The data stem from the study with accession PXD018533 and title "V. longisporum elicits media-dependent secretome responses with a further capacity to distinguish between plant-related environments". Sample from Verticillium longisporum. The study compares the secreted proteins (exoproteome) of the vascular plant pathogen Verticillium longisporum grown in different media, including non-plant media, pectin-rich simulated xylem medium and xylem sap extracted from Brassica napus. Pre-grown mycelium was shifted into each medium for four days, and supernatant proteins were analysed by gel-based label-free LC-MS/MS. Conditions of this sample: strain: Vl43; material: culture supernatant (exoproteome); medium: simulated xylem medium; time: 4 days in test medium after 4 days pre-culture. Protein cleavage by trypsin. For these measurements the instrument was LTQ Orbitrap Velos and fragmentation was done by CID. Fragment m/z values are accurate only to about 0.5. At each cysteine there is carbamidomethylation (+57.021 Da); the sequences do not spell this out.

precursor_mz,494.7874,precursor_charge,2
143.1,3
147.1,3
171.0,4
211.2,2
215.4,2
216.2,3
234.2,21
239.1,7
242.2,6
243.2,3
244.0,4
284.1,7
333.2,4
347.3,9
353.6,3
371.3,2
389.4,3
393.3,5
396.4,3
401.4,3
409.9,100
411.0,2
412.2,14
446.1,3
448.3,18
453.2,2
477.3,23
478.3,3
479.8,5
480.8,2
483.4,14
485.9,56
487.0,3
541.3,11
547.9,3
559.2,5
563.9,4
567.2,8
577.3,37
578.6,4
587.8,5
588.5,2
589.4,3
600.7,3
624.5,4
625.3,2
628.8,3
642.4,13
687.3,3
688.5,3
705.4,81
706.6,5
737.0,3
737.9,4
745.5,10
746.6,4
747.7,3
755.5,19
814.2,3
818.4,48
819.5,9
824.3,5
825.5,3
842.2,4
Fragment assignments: 409.9 [y7++], 705.4 [y6], 485.9 [precursor-H2O++], 818.4 [y7], 577.3 [y5], 234.2 [y2], 755.5 [b7], 448.3 [y4], 412.2 [b4], 642.4 [b6], 541.3 [b5], 347.3 [y3], 819.5 [y7 13C], 706.6 [y6 13C], 171.0 [b2], 143.1 [a2], 687.3 [y6-H2O], 147.1 [y1]
Peptide matches:
1. GLLQETLSK (confident)
PTMs: none | Calculated monoisotopic mass: 987.5601 Da | Precursor error: +0.2 ppm | Share of listed intensity explained: 69% | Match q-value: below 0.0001 | Residues whose order the peaks leave open: G1-L2